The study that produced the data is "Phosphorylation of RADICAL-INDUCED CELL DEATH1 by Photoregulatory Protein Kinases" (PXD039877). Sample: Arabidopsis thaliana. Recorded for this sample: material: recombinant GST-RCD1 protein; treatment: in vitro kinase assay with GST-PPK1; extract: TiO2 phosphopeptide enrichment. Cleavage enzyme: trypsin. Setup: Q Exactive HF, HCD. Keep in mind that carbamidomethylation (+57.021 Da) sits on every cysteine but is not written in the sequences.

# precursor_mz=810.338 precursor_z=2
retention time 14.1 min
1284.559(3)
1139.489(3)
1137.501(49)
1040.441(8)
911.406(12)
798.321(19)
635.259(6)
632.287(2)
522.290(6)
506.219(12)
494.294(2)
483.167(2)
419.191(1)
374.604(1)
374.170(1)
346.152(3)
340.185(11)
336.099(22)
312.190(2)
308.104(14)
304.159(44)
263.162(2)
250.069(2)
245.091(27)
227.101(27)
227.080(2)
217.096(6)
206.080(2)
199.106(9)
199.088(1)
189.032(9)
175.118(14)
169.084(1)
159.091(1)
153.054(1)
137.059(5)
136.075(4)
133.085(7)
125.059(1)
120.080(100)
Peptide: (+27.99)-CFFPEIYESDER
How sure: 0.90
Modifications: formylation on the N-terminus
Chemical formula: C72H98N16O25S
Monoisotopic mass: 1618.6610 Da
Explained intensity: 83%
Neutral mass: 1618.661 Da
Order not shown by the fragments: none
Ions assigned: imm(F) at 120.080 | imm(Y) at 136.075 | y1 at 175.118 | b1 at 189.032 | internal-PE-CO at 199.106 | internal-PE at 227.101 | y2 at 304.159 | a2 at 308.104 | b2 at 336.099 | internal-PEI at 340.185 | internal-FPE at 374.170 | y3 at 419.191 | b3 at 483.167 | y4 at 506.219 | internal-PEIYE at 632.287 | y5 at 635.259 | y6 at 798.321 | y7 at 911.406 | y8 at 1040.441 | y9 at 1137.501 | y10 at 1284.559